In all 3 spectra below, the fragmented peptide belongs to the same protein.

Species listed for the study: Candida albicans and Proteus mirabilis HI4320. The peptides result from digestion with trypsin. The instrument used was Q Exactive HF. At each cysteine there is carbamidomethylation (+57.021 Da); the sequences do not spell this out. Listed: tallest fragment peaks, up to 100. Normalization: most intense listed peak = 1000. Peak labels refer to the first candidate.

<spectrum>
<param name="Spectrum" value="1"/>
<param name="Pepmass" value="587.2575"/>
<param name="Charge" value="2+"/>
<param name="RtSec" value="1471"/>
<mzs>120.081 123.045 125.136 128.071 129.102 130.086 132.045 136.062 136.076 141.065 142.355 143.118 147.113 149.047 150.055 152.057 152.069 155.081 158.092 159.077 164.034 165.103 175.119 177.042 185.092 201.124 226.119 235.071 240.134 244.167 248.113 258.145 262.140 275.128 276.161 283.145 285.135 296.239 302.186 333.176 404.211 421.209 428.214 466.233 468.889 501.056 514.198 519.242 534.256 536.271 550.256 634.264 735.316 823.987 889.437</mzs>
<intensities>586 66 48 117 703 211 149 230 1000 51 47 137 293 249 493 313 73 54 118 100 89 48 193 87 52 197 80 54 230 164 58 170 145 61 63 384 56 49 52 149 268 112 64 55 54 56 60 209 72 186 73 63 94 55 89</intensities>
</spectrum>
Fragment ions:
* 120.081 = imm. F
* 129.102 = y(1)-H2O+
* 130.086 = y(1)-NH3+
* 136.076 = imm. Y
* 147.113 = y(1)+
* 262.140 = y(2)+
* 283.145 = a(2)+
* 333.176 = y(3)+
* 404.211 = y(4)+
* 519.242 = y(5)+
* 634.264 = y(6)+
* 735.316 = y(7)+
Call: YFQTDN[+0.9840]AADK - 99%

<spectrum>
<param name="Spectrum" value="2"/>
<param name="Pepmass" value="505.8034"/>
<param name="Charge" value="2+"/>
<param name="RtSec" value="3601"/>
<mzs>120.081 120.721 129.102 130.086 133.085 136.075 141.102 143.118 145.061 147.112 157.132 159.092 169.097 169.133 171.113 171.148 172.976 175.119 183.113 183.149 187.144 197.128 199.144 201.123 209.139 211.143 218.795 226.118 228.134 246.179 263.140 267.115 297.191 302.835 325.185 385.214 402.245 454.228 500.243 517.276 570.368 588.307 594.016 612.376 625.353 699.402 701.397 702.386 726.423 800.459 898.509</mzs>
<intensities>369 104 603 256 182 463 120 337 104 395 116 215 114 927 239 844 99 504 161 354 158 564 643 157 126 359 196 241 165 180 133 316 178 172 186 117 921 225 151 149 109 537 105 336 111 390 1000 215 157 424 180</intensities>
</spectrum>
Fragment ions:
* 175.119 = y(1)+
* 183.149 = a(2)+
* 211.143 = b(2)+
* 228.134 = internal GGI
* 385.214 = y(4)-NH3+
* 402.245 = y(4)+
* 500.243 = y(5)-NH3+
* 517.276 = y(5)+
* 588.307 = y(6)+
* 701.397 = y(7)+
* 800.459 = y(8)+
Call: IPVIADGGIR - 99%

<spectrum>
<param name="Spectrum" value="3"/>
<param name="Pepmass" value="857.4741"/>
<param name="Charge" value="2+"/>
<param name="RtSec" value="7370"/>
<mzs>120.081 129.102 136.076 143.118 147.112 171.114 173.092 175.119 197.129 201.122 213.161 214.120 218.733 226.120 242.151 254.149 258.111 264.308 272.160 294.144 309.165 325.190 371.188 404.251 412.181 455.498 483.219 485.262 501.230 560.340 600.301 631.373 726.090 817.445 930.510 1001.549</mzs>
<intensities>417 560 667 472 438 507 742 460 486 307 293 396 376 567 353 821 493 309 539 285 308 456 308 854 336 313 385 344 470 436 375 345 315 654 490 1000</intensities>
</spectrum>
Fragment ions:
* 129.102 = y(1)-H2O+
* 143.118 = a(2)+
* 147.112 = y(1)+
* 171.114 = b(2)+
* 173.092 = internal AT
* 242.151 = internal GAL
* 254.149 = b(3)-H2O+
* 258.111 = internal AEG
* 272.160 = b(3)+
* 325.190 = b(4)-H2O+
* 404.251 = y(4)+
* 560.340 = y(6)+
* 600.301 = b(7)+
* 631.373 = y(7)+
* 817.445 = y(9)+
* 930.510 = y(10)+
* 1001.549 = y(11)+
Call: VATAEGALALADAGVSAVK - 99%

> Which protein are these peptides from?
Inosine-5'-monophosphate dehydrogenase (guaB, B4EY60, Proteus mirabilis).

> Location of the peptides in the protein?
VATAEGALALADAGVSAVK (278-296), IPVIADGGIR (333-342), YFQTDNAADK (402-411).

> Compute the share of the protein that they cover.
That is 39 of 488 residues, so 8%.